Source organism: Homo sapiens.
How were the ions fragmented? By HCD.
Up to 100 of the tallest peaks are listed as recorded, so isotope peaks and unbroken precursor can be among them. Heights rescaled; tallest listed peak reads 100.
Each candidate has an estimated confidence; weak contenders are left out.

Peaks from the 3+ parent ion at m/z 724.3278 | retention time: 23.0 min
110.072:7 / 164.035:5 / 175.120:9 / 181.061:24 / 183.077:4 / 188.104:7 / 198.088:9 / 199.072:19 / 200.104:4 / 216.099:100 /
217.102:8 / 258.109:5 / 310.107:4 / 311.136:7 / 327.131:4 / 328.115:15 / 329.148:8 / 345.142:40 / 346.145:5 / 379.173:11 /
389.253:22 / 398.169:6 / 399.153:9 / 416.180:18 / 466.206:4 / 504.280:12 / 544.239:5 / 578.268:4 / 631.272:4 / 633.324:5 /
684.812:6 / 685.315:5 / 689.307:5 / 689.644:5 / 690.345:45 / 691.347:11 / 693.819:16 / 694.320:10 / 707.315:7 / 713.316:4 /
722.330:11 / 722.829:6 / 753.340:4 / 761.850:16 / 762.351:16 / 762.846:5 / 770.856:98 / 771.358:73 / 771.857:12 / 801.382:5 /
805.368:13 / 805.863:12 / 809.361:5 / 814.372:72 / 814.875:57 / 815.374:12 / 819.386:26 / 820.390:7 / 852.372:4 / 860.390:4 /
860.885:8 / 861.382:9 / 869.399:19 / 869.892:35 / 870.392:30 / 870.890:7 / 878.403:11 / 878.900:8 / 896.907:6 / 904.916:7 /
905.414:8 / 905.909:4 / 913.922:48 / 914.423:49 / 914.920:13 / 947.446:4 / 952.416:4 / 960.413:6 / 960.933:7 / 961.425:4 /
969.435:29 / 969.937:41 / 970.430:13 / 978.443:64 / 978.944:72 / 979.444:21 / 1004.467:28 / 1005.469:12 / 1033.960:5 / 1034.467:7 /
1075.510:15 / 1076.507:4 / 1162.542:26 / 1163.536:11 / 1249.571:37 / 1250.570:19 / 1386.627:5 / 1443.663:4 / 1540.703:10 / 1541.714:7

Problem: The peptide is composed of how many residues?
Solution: Length: 21 residues.

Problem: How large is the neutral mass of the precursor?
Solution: In daltons, 2169.962, from (m/z − 1.00728) × 3.

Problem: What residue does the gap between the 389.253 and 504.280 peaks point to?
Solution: Gap of 115.027 observed, consistent with residue mass 115.027 for aspartate (D).

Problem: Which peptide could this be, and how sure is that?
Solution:
* SQEAQSPGHSSAGQEGEDTLR (prob. 99%)

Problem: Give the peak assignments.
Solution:
mz,ion
110.07,immonium H
175.12,y1
188.10,a2
198.09,b2-H2O
199.07,b2-NH3
200.10,int AQ
216.10,b2
217.10,b2 M+1
258.11,int QE
311.14,int QEA-H2O
327.13,b3-H2O
328.12,b3-NH3
329.15,int QEA
345.14,b3
346.15,b3 M+1
379.17,int SPGH
389.25,y3
398.17,b4-H2O
399.15,b4-NH3
416.18,b4
466.21,int PGHSS
504.28,y4
544.24,b5
631.27,b6
633.32,y5
684.81,y13-H2O++
685.32,y13-H2O++ M+1
690.35,y6
691.35,y6 M+1
693.82,y13++
694.32,y13++ M+1
722.33,y14++
722.83,y14++ M+1
761.85,y15-H2O++
762.35,y15-H2O++ M+1
762.85,y15-H2O++ M+2
770.86,y15++
771.36,y15++ M+1
771.86,y15++ M+2
801.38,y7-H2O
805.37,y16-H2O++
805.86,y16-H2O++ M+1
814.37,y16++
814.88,y16++ M+1
815.37,y16++ M+2
819.39,y7
820.39,y7 M+1
869.40,y17-H2O++
869.89,y17-NH3++
870.39,y17-NH3++ M+1
870.89,y17-NH3++ M+2
878.40,y17++
878.90,y17++ M+1
904.92,y18-H2O++
905.41,y18-H2O++ M+1
905.91,y18-H2O++ M+2
913.92,y18++
914.42,y18++ M+1
914.92,y18++ M+2
947.45,y8
969.44,y19-H2O++
969.94,y19-NH3++
970.43,y19-NH3++ M+1
978.44,y19++
978.94,y19++ M+1
979.44,y19++ M+2
1004.47,y9
1005.47,y9 M+1
1033.96,y20-NH3++
1034.47,y20-NH3++ M+1
1075.51,y10
1076.51,y10 M+1
1162.54,y11
1163.54,y11 M+1
1249.57,y12
1250.57,y12 M+1
1386.63,y13
1443.66,y14
1540.70,y15
1541.71,y15 M+1

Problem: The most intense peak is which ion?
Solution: The peak at m/z 216.099 belongs to b2, i.e. the first 2 residues (SQ), charge 1+.

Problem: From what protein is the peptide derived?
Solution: Torsin-1A-interacting protein 2 (TOR1AIP2, Q8NFQ8), residues 158 to 178.